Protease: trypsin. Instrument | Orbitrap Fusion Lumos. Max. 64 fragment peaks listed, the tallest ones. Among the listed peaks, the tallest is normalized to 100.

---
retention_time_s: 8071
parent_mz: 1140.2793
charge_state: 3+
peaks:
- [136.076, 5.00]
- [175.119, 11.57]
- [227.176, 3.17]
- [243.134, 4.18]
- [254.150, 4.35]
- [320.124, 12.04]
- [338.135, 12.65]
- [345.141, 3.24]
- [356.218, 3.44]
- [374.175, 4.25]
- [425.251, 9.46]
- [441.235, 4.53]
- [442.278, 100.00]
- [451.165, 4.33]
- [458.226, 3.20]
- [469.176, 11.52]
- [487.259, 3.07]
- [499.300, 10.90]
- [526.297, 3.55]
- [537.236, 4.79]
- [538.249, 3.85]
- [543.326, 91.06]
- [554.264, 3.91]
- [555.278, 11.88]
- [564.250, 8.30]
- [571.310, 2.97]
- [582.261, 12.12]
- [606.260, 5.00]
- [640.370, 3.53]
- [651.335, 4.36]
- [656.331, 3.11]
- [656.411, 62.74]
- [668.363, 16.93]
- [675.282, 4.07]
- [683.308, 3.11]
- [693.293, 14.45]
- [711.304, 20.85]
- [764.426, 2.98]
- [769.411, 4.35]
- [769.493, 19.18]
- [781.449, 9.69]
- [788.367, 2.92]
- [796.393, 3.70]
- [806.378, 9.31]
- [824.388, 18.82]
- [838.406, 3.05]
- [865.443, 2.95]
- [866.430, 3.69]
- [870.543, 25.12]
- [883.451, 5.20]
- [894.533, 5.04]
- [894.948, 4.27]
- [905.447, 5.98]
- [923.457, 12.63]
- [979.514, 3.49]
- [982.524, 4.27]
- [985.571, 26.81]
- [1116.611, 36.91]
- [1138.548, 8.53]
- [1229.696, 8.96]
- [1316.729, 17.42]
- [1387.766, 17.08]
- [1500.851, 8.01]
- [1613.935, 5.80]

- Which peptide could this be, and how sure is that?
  {"SSYMLELVNTPLTENILIASLMDTLITPAVR": 0.99}

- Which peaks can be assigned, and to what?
  y1 = 175.119 | y4 = 442.278 | y5 = 543.326 | y6 = 656.411 | y7 = 769.493 | y8 = 870.543 | y9 = 985.571 | y10 = 1116.611 | y11 = 1229.696 | y12 = 1316.729 | y13 = 1387.766 | y14 = 1500.851 | y15 = 1613.935 | b3 = 338.135 | b4 = 469.176 | b5 = 582.261 | b6 = 711.304 | b7 = 824.388 | b8 = 923.457 | b10 = 1138.548 | y4-NH3 = 425.251 | y5-NH3 = 526.297 | b3-H2O = 320.124 | b4-H2O = 451.165 | b5-H2O = 564.250 | b6-H2O = 693.293 | b7-H2O = 806.378 | b8-H2O = 905.447 | a5 = 554.264 | a6 = 683.308 | a7 = 796.393 | internal IL = 227.176 | internal LE = 243.134 | internal TEN = 345.141 | internal LEL = 356.218 | internal MLE = 374.175 | internal PLTE = 441.235 | internal LTEN = 458.226 | internal MLEL = 487.259 | internal YMLE = 537.236 | internal PLTEN = 555.278 | internal PLTENI = 668.363 | immonium Y = 136.076

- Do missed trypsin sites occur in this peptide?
  There are none.